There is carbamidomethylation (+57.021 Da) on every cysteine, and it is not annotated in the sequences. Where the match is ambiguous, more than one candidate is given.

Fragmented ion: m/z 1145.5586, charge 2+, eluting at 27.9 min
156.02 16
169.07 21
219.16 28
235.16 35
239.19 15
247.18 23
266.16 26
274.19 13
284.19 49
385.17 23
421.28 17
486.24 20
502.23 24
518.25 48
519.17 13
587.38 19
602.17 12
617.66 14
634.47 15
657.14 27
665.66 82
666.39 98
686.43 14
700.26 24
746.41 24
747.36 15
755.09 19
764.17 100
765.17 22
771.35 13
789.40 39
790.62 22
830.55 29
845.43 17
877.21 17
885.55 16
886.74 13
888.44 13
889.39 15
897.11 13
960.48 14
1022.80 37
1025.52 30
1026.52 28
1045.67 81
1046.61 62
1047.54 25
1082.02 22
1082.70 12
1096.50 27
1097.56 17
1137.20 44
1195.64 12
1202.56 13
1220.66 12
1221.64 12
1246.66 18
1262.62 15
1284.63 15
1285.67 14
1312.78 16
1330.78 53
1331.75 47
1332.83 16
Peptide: VFTGDEDPVPHAHVTTTTTHK - 99%
Mods: none; Molecular formula: C100H152N28O34; Calculated mass: 2289.1026 Da; Mass error: +0.0 ppm; Intensity explained: 40%; Cleavages seen: 10 of 20; From protein: Serine hydroxymethyltransferase (glyA, A0R2V7); Position in protein: 271-291; Taxon: Mycolicibacterium smegmatis; Observed mass: 2289.103 Da
Interpreted peaks: b7 or y14²⁺ (764.17), y12²⁺ (665.66), y12 (1330.78), y2 (284.19), y12 M+1 (1331.75), y7 (789.40), y19²⁺ (1022.80), y9 (1025.52), a2 (219.16), y10 (1096.50), y2-H2O (266.16), b5-H2O (502.23), y3 (385.17), b2 (247.18), y4 (486.24), y5 (587.38), y10 M+1 (1097.56), b9 (960.48), y7-H2O (771.35), y8 (888.44)

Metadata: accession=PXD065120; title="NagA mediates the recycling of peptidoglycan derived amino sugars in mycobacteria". The biological material was derived from Mycolicibacterium smegmatis. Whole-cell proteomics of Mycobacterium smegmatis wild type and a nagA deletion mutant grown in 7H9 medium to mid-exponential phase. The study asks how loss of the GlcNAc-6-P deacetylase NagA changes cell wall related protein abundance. The sample: material: whole cells; medium: Middlebrook 7H9; time: mid-exponential phase (OD600 0.8); genotype: nagA deletion mutant. Enzyme: trypsin. The spectra were recorded on Orbitrap Fusion. Fragment m/z values are accurate only to about 0.5.